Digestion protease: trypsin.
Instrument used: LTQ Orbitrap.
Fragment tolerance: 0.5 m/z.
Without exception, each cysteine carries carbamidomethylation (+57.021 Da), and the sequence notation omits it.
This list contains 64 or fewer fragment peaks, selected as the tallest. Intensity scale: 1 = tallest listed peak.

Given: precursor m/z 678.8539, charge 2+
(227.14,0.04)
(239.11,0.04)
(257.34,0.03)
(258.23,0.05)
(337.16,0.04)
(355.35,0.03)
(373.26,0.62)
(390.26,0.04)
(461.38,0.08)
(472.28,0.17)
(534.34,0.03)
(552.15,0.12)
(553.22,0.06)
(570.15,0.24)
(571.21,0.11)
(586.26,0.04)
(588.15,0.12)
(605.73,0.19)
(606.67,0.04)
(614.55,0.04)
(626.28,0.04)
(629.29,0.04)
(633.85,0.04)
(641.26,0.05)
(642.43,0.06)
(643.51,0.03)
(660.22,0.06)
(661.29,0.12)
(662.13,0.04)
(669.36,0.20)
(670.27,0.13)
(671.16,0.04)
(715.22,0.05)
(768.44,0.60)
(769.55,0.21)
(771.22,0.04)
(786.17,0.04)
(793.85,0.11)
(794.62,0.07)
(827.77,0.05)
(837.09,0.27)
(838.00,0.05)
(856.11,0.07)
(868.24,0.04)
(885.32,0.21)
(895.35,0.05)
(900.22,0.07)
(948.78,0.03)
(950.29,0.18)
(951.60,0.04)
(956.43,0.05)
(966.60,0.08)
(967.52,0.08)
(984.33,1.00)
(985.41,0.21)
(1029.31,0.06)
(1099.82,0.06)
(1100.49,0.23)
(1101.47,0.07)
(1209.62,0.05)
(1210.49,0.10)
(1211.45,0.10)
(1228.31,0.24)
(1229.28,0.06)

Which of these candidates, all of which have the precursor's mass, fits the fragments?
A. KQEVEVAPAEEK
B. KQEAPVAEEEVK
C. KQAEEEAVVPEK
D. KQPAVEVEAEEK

C

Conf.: 99%
Explained peaks:
b2-H2O	239.11
y3	373.26
y4	472.28
b5	586.26
b11²⁺ or y11-H2O²⁺	605.73
y6	642.43
b6	715.22
b7-H2O	768.44
b7-H2O isotope	769.55
y7	771.22
b7	786.17
b8-NH3	868.24
b8	885.32
y8	900.22
a9	956.43
b9	984.33
b9 isotope	985.41
y9	1029.31
y10	1100.49
y10 isotope	1101.47
b11	1210.49
y11-NH3	1211.45
y11	1228.31
y11 isotope	1229.28